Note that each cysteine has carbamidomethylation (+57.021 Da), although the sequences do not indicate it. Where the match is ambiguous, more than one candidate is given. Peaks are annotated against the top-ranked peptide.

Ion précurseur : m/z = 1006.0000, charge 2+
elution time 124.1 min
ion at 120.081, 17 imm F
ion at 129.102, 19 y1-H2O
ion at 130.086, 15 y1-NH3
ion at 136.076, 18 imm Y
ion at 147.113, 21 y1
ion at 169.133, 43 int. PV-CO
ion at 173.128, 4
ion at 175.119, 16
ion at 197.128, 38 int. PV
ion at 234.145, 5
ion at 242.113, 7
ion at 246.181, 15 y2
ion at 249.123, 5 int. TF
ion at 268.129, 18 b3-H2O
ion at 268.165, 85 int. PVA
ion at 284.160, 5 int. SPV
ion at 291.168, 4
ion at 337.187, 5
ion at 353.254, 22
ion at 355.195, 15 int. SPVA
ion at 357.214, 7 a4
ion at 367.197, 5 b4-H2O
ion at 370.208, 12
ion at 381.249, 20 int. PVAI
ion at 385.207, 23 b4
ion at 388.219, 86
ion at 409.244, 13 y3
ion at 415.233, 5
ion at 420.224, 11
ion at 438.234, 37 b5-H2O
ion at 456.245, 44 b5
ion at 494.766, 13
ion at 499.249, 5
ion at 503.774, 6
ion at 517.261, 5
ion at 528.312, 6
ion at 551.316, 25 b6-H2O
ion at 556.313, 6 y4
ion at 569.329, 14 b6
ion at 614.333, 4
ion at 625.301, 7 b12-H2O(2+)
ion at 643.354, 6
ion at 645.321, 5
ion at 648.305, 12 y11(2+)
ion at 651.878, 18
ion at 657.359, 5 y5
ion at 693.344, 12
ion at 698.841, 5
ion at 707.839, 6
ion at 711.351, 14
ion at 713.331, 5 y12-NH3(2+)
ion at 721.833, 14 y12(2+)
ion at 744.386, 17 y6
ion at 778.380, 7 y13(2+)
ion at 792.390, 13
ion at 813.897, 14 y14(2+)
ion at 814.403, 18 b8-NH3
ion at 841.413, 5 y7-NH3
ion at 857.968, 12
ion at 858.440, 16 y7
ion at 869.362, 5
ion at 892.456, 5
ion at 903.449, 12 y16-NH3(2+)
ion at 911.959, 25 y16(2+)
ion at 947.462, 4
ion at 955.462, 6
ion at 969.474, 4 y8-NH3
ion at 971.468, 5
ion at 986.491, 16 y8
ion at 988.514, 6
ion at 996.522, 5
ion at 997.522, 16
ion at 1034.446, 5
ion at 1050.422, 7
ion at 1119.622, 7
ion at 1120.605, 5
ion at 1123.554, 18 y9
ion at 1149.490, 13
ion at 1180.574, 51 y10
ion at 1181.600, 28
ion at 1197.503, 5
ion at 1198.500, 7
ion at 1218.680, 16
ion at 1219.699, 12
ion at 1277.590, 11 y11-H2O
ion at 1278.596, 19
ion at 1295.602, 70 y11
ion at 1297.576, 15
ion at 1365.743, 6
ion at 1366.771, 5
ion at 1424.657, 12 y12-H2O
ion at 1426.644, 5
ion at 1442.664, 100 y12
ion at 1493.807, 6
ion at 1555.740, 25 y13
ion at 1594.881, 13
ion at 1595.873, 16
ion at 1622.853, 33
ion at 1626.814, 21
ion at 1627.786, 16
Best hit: TSPVAIFN[+0.9840]GHQNSTFYVK (confidence 99%)
Calculated mass: 2009.9847 Da | Precursor mass error: +0.4 ppm | Intensity explained: 61% | Bonds covered: 15 of 17 | Protein's organism: Homo sapiens | Observed mass: 2009.985 Da

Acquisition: Species of origin: Homo sapiens. Experimental condition: run type: fraction series; strain: HEK293; material: cells; dose: 250 µg peptide; fraction: 06. The sample was digested using trypsin. Fragmentation = HCD.